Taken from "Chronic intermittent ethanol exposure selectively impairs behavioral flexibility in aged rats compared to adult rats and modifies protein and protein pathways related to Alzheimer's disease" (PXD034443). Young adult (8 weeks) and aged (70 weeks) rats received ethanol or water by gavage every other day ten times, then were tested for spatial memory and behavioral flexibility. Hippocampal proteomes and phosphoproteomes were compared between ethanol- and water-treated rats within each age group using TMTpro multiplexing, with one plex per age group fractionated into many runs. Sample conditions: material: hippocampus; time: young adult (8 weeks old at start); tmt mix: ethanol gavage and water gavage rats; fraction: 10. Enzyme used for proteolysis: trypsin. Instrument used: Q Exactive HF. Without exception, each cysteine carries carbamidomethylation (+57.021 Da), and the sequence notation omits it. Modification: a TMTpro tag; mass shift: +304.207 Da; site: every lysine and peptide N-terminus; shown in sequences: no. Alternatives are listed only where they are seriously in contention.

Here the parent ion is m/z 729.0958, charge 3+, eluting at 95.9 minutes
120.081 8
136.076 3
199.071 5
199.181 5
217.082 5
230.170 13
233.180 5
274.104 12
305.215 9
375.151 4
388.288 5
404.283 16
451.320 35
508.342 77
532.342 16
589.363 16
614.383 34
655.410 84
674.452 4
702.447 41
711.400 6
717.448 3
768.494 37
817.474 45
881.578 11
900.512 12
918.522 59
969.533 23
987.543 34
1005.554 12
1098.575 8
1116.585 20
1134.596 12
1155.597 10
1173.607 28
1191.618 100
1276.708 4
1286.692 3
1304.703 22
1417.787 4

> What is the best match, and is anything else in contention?
VQGLDTSEGLLLFGK (confidence 0.99)

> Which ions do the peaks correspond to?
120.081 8 imm(F)
136.076 3 ?
199.071 5 int(DT-H2O)
199.181 5 ?
217.082 5 int(DT)
230.170 13 ?
233.180 5 ?
274.104 12 int(SEG)
305.215 9 cleaved tag
375.151 4 int(TSEG)
388.288 5 ?
404.283 16 b_1
451.320 35 y_1
508.342 77 y_2
532.342 16 b_2
589.363 16 b_3
614.383 34 ?
655.410 84 y_3
674.452 4 a_4
702.447 41 b_4
711.400 6 ?
717.448 3 ?
768.494 37 y_4
817.474 45 b_5
881.578 11 y_5
900.512 12 b_6-H2O
918.522 59 b_6
969.533 23 ?
987.543 34 b_7-H2O
1005.554 12 b_7
1098.575 8 ?
1116.585 20 b_8-H2O
1134.596 12 b_8
1155.597 10 ?
1173.607 28 b_9-H2O
1191.618 100 b_9
1276.708 4 a_10
1286.692 3 b_10-H2O
1304.703 22 b_10
1417.787 4 b_11